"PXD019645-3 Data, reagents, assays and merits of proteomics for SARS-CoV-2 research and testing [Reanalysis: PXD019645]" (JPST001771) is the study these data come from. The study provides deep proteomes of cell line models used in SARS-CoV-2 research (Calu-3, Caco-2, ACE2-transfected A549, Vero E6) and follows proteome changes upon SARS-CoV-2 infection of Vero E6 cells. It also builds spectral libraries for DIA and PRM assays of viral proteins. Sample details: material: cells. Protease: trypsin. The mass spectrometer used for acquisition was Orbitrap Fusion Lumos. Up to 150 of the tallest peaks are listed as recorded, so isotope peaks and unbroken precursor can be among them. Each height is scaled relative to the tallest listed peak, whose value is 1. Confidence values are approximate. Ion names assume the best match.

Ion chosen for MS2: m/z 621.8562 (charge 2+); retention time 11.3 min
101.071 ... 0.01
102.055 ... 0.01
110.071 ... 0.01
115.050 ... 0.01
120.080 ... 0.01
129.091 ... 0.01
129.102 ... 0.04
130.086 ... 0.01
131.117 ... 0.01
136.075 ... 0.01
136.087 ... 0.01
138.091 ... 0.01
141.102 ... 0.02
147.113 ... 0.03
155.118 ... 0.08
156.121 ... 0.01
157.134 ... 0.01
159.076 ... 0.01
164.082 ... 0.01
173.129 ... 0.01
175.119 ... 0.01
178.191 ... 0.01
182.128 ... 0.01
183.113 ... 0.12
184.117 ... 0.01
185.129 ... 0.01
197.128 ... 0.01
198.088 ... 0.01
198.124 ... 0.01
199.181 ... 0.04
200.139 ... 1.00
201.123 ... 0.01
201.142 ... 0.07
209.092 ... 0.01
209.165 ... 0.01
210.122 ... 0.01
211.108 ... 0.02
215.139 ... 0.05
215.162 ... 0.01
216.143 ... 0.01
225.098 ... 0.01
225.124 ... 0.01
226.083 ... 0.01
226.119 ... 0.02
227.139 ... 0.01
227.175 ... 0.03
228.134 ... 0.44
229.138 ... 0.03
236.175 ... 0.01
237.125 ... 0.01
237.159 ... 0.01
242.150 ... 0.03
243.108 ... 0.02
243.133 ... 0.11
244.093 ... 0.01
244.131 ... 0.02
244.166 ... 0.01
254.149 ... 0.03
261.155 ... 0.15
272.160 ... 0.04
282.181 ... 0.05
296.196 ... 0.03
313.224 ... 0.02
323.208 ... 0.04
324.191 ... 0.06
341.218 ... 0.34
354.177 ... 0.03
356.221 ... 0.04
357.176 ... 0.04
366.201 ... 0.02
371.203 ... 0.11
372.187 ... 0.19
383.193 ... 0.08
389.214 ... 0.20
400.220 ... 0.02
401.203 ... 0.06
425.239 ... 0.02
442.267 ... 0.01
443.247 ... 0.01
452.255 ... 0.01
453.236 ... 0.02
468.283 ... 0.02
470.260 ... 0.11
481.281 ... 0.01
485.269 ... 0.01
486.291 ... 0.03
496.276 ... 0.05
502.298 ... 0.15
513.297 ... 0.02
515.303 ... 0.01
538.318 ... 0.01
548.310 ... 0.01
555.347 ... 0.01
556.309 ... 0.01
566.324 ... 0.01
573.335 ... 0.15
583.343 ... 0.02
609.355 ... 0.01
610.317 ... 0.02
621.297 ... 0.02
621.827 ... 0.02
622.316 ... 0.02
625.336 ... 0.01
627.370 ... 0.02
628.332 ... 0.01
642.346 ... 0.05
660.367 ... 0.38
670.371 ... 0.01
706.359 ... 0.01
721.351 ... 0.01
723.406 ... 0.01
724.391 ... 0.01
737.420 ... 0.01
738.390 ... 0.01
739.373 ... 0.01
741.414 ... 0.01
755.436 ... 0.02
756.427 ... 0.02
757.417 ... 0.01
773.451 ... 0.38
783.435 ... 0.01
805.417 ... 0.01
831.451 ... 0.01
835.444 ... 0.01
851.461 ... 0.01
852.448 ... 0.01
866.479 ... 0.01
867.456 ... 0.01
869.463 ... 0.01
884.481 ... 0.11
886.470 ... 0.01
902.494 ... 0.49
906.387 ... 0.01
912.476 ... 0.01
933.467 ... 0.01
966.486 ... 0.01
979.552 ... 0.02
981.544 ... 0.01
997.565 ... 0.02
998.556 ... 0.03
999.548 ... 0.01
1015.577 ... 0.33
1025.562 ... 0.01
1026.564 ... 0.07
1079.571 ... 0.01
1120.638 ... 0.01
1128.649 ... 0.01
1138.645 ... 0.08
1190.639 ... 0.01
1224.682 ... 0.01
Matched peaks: imm E 102.06 | y1-18 129.10 | y1-17 130.09 | y1 147.11 | int. LS-28 173.13 | int. LS-18 183.11 | int. LS-18 isotope 184.12 | int. IL-28 199.18 | a2 200.14 | int. LS 201.12 | a2 isotope 201.14 | b2-18 210.12 | b2-17 211.11 | int. EN-18 226.08 | int. IL 227.18 | b2 228.13 | b2 isotope 229.14 | int. EN 244.09 | a3 313.22 | b3-18 323.21 | b3-17 324.19 | b3 341.22 | y4-17 442.27 | int. LLSE 443.25 | y5-17 556.31 | y5 573.34 | b6 670.37 | y8-18 884.48 | y8 902.49 | y9-18 997.57 | y9-17 998.56 | y9 1015.58 | b10-17 1079.57
Suggested sequence: NILLSENNVVK 85%; else NILLESNNVVK 5%
Elemental formula: C54H95N15O18
Calculated monoisotopic mass: 1241.6980 Da
Intensity explained: 51%
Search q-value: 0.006
Observed mass: 1241.698 Da
Residues the ladder does not order: N1-I2, L4-E6, N7-V10